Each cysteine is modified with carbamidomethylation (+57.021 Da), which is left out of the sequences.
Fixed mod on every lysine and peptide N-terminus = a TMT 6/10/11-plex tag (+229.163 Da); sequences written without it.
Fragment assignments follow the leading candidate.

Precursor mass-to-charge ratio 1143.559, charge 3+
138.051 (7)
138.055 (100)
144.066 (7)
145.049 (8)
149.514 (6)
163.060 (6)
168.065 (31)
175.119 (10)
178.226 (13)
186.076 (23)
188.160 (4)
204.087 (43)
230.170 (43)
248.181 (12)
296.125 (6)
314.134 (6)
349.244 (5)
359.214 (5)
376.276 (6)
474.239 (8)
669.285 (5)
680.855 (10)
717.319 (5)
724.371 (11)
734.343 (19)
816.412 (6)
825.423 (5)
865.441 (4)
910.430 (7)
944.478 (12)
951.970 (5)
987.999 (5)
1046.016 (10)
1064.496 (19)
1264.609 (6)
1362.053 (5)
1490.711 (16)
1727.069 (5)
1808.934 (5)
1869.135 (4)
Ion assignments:
m/z 175.119: y1
m/z 230.170: tag ion
m/z 296.125: internal-PSE-H2O
m/z 314.134: internal-PSE
m/z 359.214: b1
m/z 474.239: b2
m/z 680.855: b8^2
m/z 717.319: y8-NH3
m/z 724.371: b9^2
m/z 734.343: y8
m/z 816.412: b11-H2O^2
m/z 825.423: b11^2
m/z 1064.496: y12
m/z 1264.609: y14
m/z 1490.711: y16
Candidate: EDKSPSEESTTTTSPESISGSVPSSGSSGR [0.90]
Modifications: only the fixed ones
Molecular formula: C133[13C]8H232N36[15N]2O60
Theoretical neutral mass: 3427.6480 Da
Intensity explained: 34%
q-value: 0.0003
From protein: UV excision repair protein RAD23 homolog A (Rad23a, P54726)
Residues: 120-149
Order not fixed by the main ion series: K3-E8, T12-S14, P15-E16, S17-I18, S19-V22, P23-G29

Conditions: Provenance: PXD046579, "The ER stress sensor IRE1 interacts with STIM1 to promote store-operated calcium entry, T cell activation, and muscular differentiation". The sample comes from Mus musculus. Enzyme: trypsin. Fragment spectra were generated by HCD and measured on Orbitrap Fusion Lumos.